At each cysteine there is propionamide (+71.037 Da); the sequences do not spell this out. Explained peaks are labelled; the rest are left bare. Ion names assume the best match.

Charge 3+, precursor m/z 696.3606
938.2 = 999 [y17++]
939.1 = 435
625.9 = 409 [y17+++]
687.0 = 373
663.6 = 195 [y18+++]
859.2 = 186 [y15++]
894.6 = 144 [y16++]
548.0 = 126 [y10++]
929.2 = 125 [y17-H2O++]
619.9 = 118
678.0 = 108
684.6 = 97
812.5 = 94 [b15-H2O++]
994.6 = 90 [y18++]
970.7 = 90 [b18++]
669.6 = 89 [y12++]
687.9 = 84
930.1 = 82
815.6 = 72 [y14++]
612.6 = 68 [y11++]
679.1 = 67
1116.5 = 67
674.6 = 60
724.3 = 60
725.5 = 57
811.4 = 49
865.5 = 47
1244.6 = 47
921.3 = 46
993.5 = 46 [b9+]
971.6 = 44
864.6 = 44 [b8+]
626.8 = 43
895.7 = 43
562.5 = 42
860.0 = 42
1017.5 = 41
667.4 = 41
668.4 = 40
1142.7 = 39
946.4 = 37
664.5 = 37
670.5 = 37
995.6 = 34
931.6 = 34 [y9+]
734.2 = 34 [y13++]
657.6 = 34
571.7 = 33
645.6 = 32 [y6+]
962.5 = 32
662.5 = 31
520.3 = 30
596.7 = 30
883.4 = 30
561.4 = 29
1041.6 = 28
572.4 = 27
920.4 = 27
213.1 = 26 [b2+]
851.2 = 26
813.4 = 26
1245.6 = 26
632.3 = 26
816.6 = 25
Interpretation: VLSASYKDEYGNDKASVLK
Estimated confidence: 0.99
Explained intensity: 51%; Backbone bonds with an ion: 12 of 18; Observed mass: 2086.060 Da

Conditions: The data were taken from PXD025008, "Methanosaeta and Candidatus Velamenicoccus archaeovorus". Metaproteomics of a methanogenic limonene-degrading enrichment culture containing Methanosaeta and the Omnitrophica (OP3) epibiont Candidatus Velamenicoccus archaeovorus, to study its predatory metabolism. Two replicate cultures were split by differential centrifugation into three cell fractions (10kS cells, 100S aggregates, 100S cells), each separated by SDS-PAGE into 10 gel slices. The sample: run type: fraction series; organism: Methanosaeta and Candidatus Velamenicoccus archaeovorus (enrichment culture); material: cells; medium: methanogenic medium with limonene as carbon source; fraction: gel slice 10. Peptides were generated by digestion with trypsin. How were the spectra acquired? On LTQ Orbitrap Velos, using CID. Fragment masses are of low resolution, good to about 0.5 m/z.